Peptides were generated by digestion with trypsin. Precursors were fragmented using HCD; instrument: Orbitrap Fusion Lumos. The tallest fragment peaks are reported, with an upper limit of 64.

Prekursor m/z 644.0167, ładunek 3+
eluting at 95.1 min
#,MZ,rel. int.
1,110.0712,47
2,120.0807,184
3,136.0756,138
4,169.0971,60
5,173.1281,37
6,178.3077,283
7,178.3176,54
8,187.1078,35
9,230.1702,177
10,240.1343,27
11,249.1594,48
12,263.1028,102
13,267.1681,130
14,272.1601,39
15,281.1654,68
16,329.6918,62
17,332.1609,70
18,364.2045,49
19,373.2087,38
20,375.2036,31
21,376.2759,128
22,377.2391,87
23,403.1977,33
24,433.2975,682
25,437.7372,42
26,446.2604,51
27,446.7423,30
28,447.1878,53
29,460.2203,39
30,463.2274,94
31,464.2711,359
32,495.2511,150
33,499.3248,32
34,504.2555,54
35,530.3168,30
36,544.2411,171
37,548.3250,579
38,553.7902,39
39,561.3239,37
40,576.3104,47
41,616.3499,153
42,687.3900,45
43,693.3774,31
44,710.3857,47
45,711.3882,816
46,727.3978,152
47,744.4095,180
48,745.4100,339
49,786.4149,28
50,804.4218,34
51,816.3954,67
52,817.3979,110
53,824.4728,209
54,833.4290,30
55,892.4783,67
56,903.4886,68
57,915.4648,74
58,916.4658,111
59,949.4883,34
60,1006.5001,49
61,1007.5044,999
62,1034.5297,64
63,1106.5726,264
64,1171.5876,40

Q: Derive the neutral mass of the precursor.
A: 1929.028 Da, obtained as 3 × (m/z − 1.00728).

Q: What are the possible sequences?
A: [+229.1629]-FSPPSFDVIYDGK[+229.1629]
Conf.: 0.99
Competing matches: nothing close

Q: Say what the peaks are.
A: 1007.5044 b7, 711.3882 y4, 433.2975 y2, 548.3250 y3, 464.2711 b2, 745.4100 b5, 1106.5726 b8, 824.4728 y5, 120.0807 imm F, 230.1702 whole tag, 544.2411 int(PPSFD), 727.3978 b5-H2O, 136.0756 imm Y, 376.2759 y1, 263.1028 int(FD), 377.2391 b1, 332.1609 int(PSF), 892.4783 b6, 447.1878 int(PSFD), 446.2604 b2-H2O, 561.3239 b3, 693.3774 y4-H2O, 530.3168 y3-H2O

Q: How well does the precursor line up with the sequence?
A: m/z (calc) = 644.0169; error = -0.4 ppm.

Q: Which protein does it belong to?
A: Malectin-like domain-containing protein (At3g46280, A0A654FD87), residues 106 to 118; number of other genes with the same peptide: 4.